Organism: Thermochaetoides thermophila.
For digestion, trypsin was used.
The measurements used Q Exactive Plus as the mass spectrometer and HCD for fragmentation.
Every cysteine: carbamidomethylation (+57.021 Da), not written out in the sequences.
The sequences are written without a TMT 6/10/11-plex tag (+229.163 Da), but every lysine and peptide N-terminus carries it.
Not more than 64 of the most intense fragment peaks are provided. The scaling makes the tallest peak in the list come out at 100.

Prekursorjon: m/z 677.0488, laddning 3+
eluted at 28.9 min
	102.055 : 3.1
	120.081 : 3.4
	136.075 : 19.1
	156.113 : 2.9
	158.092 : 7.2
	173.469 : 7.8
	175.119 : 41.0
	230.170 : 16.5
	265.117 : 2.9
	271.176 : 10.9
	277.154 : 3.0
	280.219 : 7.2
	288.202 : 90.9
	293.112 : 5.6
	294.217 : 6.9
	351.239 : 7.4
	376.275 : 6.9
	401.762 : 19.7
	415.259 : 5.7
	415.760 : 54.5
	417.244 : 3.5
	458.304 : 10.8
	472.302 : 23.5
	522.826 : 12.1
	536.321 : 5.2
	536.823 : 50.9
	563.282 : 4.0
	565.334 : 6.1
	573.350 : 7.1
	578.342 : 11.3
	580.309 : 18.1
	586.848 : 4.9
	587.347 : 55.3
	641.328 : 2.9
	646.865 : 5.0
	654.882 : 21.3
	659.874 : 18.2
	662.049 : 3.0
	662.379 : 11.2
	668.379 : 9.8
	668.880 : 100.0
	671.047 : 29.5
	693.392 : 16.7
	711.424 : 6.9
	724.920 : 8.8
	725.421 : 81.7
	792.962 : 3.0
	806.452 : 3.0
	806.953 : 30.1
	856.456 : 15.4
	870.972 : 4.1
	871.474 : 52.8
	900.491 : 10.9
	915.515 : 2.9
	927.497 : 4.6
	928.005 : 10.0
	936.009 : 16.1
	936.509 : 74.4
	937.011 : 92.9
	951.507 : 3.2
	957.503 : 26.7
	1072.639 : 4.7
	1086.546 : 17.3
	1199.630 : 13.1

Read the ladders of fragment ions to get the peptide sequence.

Given a precursor m/z of 677.0488 and a charge of 3+, the neutral mass equals 2028.125 Da.

y ions in order from the C-terminus, measured from water plus a proton (19.018):
y1 175.119: +156.101 = R
y2 288.202: +113.083 = L/I
y3 417.244: +129.042 = E
y4 580.309: +163.065 = Y
y5 693.392: +113.083 = L/I
y6 856.456: +163.064 = Y
y7 957.503: +101.047 = T
y8 1086.546: +129.043 = E
y9 1199.630: +113.084 = L/I
Subtract the last y ion from the whole peptide (MH+): 829.50 = unidentified residues

So far the sequence reads <829.50>LETYLYELR, with masses in place of the unread parts. Each L may be isoleucine.

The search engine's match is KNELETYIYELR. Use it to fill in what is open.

(tmt)-K(tmt)NE weighs 829.506, for the gap of 829.50.
Total: 2028.130 Da calculated, 2028.125 Da from the precursor.

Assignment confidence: secure, 99%
Annotated peaks:
- 175.119: y1
- 288.202: y2
- 417.244: y3
- 580.309: y4
- 693.392: y5
- 856.456: y6
- 957.503: y7
- 1086.546: y8
- 1199.630: y9
- 294.217: b1^2+
- 351.239: b2^2+
- 415.760: b3^2+
- 472.302: b4^2+
- 1072.639: b5
- 536.823: b5^2+
- 587.347: b6^2+
- 668.880: b7^2+
- 725.421: b8^2+
- 806.953: b9^2+
- 871.474: b10^2+
- 158.092: y1-NH3
- 271.176: y2-NH3
- 563.282: y4-NH3
- 578.342: b6-H2O^2+
- 659.874: b7-H2O^2+
- 671.047: precursor-H2O^3+
- 265.117: internal TY
- 277.154: internal YI
- 293.112: internal YE
- 102.055: Imm-E
- 136.075: Imm-Y
- 230.170: cleaved tag